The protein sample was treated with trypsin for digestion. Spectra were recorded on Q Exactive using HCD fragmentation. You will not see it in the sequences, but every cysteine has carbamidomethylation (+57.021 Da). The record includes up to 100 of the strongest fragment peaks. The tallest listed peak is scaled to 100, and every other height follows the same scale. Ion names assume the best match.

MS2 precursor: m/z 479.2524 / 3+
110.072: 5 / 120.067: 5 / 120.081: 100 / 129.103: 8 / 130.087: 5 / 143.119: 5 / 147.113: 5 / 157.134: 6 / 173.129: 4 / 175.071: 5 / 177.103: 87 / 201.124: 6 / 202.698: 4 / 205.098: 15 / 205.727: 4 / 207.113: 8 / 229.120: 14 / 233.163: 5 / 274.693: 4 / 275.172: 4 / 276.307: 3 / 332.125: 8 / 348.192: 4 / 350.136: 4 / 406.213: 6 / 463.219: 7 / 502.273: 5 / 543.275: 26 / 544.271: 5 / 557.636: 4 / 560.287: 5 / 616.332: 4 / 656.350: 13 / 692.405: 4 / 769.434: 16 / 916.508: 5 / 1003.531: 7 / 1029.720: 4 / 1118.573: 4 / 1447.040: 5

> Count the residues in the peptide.
It has 12 residues.

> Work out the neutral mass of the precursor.
1434.735 Da, which is the difference m/z − 1.00728 multiplied by 3.

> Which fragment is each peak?
147.113 y1, 275.172 y2, 406.213 y3, 543.275 y4, 656.350 y5, 769.434 y6, 916.508 y7, 1003.531 y8, 502.273 y8 2+, 1118.573 y9, 616.332 y10 2+, 205.098 b2, 129.103 y1-H2O, 130.087 y1-NH3, 177.103 a2, 201.124 int(ID-CO), 229.120 int(ID), 332.125 int(DSF-H2O), 348.192 int(SFL), 350.136 int(DSF), 463.219 int(FIDS), 110.072 imm(H), 120.081 imm(F)

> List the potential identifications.
GFIDSFLIHMQK, firm, 99%

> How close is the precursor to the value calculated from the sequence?
The m/z calculates to 479.2516, so the error is +1.7 ppm.

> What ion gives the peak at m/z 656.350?
That peak, m/z 656.350, is y5: the last 5 residues (IHMQK), charge 1+.

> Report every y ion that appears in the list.
y1, y2, y3, y4, y5, y6, y7, y8, y9 and y10.